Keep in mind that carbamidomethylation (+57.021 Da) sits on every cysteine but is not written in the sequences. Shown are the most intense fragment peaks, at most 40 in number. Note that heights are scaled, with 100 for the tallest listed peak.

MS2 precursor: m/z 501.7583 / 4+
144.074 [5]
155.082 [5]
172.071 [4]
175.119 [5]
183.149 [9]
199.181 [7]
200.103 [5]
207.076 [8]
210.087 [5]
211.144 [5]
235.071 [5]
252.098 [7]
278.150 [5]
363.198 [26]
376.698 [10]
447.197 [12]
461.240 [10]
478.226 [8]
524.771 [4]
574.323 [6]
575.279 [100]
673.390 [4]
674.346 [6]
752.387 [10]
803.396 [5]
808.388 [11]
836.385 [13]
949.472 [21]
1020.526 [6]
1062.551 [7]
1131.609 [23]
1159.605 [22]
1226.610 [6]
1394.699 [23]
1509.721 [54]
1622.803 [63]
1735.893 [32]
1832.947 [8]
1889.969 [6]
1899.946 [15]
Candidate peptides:
* NGPLIDLCRGPHVPDTSR (0.99)
Molecular formula: C84H138N28O27S | Monoisotopic mass: 2003.0007 Da | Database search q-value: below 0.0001 | Protein's organism: Sordaria macrospora | Precursor neutral mass: 2003.004 Da | Residues whose order the peaks leave open: L7-H12, T16-S17
Peaks accounted for:
  175.119 y1
  363.198 y3
  478.226 y4
  575.279 y5
  674.346 y6
  1394.699 y12
  1509.721 y13
  1622.803 y14
  1735.893 y15
  1832.947 y16
  1889.969 y17
  172.071 b2
  803.396 y14-NH3 2+
  252.098 b3-NH3
  155.082 internal GP
  183.149 internal PL-CO
  211.144 internal PL

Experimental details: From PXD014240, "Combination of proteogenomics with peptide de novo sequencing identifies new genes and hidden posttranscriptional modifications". Sample species: Sordaria macrospora. The sample: strain: R19027 (wild type); genotype: wild type; genome: PRJNA391581; material: mycelium; time: 7 days; medium: BMM liquid medium; method: trypsin digestion, pH 8. Protein digestion was performed with trypsin.